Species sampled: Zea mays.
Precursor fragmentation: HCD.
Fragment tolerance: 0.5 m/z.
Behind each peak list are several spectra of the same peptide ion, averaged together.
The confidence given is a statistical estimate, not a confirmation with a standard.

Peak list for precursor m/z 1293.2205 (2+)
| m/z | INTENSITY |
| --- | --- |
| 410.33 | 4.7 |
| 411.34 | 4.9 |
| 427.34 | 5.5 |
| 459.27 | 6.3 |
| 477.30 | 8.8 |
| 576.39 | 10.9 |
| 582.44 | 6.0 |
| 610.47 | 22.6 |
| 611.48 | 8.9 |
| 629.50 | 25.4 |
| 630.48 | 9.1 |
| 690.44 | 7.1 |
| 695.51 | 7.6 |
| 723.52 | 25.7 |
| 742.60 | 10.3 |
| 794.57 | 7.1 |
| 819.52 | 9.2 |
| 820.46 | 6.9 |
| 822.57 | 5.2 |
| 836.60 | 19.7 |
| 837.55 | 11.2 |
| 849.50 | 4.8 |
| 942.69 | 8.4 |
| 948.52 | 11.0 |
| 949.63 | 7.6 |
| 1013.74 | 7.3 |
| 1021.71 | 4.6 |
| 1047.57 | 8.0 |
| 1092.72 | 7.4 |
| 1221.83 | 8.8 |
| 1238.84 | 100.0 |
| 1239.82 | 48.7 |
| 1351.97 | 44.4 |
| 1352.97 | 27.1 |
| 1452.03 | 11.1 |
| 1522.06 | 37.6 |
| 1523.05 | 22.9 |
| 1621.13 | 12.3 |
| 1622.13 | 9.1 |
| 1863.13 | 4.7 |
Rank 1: VEEAFFNQVAVLPQASLILLANAK
Posterior probability: 0.90
Intensity explained: 76%
Matched peaks:
411.34: b4-H2O+
576.39: b5+
629.50: y6+
630.48: y6+ isotope
695.51: a6+
723.52: b6+
742.60: y7+
819.52: b7-H2O+
942.69: y9+
948.52: b8-NH3+
949.63: b8-NH3+ isotope
1013.74: y10+
1047.57: b9-NH3+
1221.83: y12-NH3+
1238.84: y12+
1239.82: y12+ isotope
1351.97: y13+
1352.97: y13+ isotope
1522.06: y15+
1523.05: y15+ isotope
1621.13: y16+
1622.13: y16+ isotope
1863.13: y18+